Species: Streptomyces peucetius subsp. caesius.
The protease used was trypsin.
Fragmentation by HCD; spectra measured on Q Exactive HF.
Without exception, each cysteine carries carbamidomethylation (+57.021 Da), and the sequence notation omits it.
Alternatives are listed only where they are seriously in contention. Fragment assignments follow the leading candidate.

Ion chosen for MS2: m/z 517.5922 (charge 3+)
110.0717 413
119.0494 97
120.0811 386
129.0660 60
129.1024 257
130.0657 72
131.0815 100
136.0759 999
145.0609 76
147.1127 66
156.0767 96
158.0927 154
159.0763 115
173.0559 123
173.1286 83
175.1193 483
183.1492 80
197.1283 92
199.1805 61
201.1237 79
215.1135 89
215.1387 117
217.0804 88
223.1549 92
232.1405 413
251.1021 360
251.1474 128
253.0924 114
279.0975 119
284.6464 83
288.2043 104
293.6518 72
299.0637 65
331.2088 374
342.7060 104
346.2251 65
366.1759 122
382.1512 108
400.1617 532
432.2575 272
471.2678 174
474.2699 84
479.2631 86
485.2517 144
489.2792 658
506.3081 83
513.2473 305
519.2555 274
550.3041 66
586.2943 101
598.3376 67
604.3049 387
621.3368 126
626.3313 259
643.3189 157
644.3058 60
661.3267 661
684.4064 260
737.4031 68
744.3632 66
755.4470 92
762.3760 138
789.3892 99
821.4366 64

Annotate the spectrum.
y1 +R = 175.1193, y2 +G = 232.1405, y3 +V = 331.2088, y4 +T = 432.2575, y5 +G = 489.2792, y6 +N(+0.98) = 604.3049, y7 +G = 661.3267, y8 +T = 762.3760, b3 +FDH = 400.1617, b4 +I = 513.2473, b5 +L = 626.3313, b6 +Y = 789.3892, y1-NH3 = 158.0927, y2-NH3 = 215.1135, y5-H2O = 471.2678, y6-H2O = 586.2943, y6-H2O^2+ = 293.6518, y7-H2O = 643.3189, y7-NH3 = 644.3058, y8-H2O = 744.3632, b3-H2O = 382.1512, a4 = 485.2517, a5 = 598.3376, int. TG-CO = 131.0815, int. GN(+0.98)-CO = 145.0609, int. TG = 159.0763, int. GN(+0.98) = 173.0559, int. TV-CO = 173.1286, int. TV = 201.1237, int. DH = 253.0924, int. DHI = 366.1759, int. DHIL = 479.2631, immonium H = 110.0717, immonium F = 120.0811, immonium Y = 136.0759

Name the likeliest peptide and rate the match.
1. FDHILYTGN(+0.98)GTVGR, 99%

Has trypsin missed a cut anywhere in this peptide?
No missed cleavages.

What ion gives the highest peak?
For m/z 136.0759, the assignment is immonium Y: the immonium ion of tyrosine.

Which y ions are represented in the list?
y1, y2, y3, y4, y5, y6, y7 and y8.